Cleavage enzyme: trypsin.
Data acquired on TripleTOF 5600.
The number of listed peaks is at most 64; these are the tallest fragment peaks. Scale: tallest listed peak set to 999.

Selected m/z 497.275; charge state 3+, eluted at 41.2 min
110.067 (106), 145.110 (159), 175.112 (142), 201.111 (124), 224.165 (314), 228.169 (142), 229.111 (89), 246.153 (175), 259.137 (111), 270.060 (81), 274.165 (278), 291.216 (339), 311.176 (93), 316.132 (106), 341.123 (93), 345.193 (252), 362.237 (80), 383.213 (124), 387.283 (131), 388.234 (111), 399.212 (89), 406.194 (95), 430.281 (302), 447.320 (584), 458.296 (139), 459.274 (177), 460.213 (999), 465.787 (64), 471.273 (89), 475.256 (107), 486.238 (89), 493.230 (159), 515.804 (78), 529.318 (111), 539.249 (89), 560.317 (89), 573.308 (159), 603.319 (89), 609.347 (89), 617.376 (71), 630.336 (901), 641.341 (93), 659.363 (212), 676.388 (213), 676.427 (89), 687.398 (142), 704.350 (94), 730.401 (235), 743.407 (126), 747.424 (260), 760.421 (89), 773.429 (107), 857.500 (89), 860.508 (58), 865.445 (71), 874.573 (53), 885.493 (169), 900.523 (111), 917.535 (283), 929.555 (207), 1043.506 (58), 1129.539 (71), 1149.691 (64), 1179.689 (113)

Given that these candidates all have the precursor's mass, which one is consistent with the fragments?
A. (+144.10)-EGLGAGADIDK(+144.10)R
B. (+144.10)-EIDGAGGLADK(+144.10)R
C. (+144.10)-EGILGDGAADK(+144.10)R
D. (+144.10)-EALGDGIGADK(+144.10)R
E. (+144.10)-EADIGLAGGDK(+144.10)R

E, sequence (+144.10)-EADIGLAGGDK(+144.10)R.

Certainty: 99%
Interpreted peaks:
b3: 460.213
y2: 447.320
y2++: 224.165
y8: 917.535
y6: 747.424
b2: 345.193
y6-NH3: 730.401
y5: 676.388
y5-NH3: 659.363
y8++: 459.274
a1: 246.153
cleaved tag: 145.110
b4: 573.308
b6: 743.407
y9++: 515.804
y7: 860.508
b10: 1043.506